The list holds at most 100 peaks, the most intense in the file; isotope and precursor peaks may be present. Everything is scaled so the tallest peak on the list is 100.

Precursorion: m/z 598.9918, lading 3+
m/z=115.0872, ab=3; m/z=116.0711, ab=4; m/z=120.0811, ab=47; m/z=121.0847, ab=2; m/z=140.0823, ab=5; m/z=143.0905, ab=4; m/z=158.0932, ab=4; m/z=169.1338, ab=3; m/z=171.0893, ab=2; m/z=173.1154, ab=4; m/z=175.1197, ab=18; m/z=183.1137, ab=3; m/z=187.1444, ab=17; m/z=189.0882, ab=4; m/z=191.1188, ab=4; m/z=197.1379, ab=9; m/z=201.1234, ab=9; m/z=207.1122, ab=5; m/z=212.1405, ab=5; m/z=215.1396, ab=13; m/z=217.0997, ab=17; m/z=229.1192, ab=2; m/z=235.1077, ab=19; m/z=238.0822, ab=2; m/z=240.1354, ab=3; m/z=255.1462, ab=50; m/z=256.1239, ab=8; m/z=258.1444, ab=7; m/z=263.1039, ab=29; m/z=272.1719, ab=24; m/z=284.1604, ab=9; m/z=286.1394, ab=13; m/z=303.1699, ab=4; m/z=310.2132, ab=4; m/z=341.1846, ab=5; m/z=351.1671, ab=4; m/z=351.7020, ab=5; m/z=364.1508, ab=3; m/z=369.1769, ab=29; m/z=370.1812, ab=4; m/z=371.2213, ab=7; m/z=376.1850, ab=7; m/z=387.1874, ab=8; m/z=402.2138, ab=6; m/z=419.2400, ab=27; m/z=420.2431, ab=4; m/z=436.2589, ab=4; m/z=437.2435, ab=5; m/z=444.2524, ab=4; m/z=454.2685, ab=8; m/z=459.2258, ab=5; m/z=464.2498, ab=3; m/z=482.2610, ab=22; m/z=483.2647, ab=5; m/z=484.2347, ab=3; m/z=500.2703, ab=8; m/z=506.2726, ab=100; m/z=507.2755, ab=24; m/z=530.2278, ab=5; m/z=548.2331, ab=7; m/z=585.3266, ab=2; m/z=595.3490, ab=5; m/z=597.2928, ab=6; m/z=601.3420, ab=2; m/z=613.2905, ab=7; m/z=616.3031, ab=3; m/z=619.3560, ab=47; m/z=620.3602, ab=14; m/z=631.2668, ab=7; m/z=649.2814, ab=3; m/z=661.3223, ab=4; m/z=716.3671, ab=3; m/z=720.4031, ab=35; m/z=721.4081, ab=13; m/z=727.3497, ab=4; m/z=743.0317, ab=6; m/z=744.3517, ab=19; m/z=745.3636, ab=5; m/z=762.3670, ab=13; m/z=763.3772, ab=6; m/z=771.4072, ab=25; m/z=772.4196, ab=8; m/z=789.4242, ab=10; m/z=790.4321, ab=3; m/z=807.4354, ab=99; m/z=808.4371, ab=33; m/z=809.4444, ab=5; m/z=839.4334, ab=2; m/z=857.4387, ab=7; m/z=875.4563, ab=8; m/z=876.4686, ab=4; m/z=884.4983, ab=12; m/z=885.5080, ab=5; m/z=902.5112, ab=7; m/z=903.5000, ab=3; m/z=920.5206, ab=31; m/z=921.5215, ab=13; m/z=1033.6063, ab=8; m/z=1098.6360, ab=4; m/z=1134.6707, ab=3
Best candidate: FDLN[+0.9840]GLTILSTLSFPR
ID confidence: 0.98
Molecular formula: C83H131N19O25; Calculated monoisotopic mass: 1793.9564 Da; Precursor error: -1.5 ppm; Explained intensity: 71%; Order not shown by the fragments: F1-D2, N4-G5
Peaks accounted for:
mz,ion
175.1197,y1
272.1719,y2
419.2400,y3
506.2726,y4
619.3560,y5
720.4031,y6
807.4354,y7
920.5206,y8
1033.6063,y9
263.1039,b2
376.1850,b3
548.2331,b5
661.3223,b6
762.3670,b7
875.4563,b8
158.0932,y1-NH3
255.1462,y2-NH3
402.2138,y3-NH3
601.3420,y5-H2O
351.7020,y6-H2O^2
789.4242,y7-H2O
902.5112,y8-H2O
903.5000,y8-NH3
530.2278,b5-H2O
744.3517,b7-H2O
857.4387,b8-H2O
235.1077,a2
183.1137,int LS-H2O
187.1444,int LT-CO
189.0882,int ST
201.1234,int LS
215.1396,int LT
229.1192,int DL
286.1394,int LN[+0.9840]G
387.1874,int N[+0.9840]GLT
120.0811,Imm-F
121.0847,Imm-F M+1
420.2431,y3 M+1
507.2755,y4 M+1
620.3602,y5 M+1
721.4081,y6 M+1
763.3772,b7 M+1
790.4321,y7-H2O M+1
808.4371,y7 M+1
809.4444,y7 M+2
921.5215,y8 M+1

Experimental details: Species of origin: Cercospora armoraciae. Recorded for this sample: material: hyphal exudate droplets; medium: potato dextrose agar; time: 20 days growth. The proteins were cleaved with trypsin. Instrument | Orbitrap Fusion Lumos.